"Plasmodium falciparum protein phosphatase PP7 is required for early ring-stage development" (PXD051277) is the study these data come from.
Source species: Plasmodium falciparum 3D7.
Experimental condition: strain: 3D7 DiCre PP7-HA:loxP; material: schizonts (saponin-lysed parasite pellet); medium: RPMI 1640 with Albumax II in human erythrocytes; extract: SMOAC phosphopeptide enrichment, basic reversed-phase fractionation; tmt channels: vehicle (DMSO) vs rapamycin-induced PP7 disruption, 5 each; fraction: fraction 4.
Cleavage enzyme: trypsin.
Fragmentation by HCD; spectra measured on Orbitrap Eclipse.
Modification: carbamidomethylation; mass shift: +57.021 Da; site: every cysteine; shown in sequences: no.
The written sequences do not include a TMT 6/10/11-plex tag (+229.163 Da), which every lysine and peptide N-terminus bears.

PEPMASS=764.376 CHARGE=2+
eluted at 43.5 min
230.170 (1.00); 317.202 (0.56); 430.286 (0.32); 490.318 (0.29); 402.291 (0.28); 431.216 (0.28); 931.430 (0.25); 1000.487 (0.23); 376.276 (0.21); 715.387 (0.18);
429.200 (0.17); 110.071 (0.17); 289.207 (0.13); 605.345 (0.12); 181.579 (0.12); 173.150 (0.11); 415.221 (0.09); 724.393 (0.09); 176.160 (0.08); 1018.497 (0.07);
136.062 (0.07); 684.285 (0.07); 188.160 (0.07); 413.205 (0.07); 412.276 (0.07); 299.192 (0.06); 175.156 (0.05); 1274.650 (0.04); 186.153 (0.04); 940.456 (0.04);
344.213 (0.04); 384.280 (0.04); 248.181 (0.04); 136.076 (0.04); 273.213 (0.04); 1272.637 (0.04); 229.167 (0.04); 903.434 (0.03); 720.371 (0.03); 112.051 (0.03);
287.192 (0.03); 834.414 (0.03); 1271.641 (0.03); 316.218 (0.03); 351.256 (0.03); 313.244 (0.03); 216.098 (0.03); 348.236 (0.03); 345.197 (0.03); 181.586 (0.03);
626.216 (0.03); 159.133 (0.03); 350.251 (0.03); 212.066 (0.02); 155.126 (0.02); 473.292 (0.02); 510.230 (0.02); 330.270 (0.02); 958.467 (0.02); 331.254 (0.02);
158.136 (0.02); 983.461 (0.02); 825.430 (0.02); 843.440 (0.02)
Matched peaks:
whole tag	230.170
a1	289.207
b1	317.202
y1	376.276
a2	402.291
b2-H2O	412.276
b2	430.286
y2-NH3	473.292
y2	490.318
y3	605.345
p-H3PO4++	715.387
y4	720.371
b6-H3PO4	825.430
y5	834.414
y6-H3PO4	903.434
b7-H3PO4	940.456
y7-H3PO4	1000.487
Best match: SIPS(+79.97)NDDNK
Confidence: 99%
Monoisotopic mass: 1526.7383 Da
Intensity explained: 57%
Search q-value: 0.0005
Protein match: Uncharacterized protein (PF3D7_1457900, Q8IKQ1)
Location: 202-210
Organism: Plasmodium falciparum
Neutral mass: 1526.737 Da